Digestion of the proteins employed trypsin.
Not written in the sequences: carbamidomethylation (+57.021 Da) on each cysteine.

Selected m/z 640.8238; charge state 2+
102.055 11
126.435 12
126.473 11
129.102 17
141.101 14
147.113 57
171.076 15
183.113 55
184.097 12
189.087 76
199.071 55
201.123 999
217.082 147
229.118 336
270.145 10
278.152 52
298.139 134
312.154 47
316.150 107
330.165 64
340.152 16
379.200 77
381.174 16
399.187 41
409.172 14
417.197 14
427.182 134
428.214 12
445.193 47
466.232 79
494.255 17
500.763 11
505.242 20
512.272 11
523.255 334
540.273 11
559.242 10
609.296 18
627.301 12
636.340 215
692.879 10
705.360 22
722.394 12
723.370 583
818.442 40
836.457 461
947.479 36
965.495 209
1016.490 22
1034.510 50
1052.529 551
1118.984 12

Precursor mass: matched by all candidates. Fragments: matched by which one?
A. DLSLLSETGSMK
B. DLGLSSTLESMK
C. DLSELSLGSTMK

Pick C, DLSELSLGSTMK.

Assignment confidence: high
Annotation:
102.055	Imm-E
129.102	y1-H2O
147.113	y1
171.076	internal ST-H2O
189.087	internal ST
199.071	internal SE-H2O
201.123	a2
217.082	internal SE
229.118	b2
278.152	y2
298.139	b3-H2O
312.154	internal LSE-H2O
316.150	b3
330.165	internal LSE
379.200	y3
417.197	a4
427.182	b4-H2O
445.193	b4
466.232	y4
505.242	y5-H2O
523.255	y5
627.301	b6-H2O
636.340	y6
705.360	y7-H2O
723.370	y7
818.442	y8-H2O
836.457	y8
947.479	y9-H2O
965.495	y9
1034.510	y10-H2O
1052.529	y10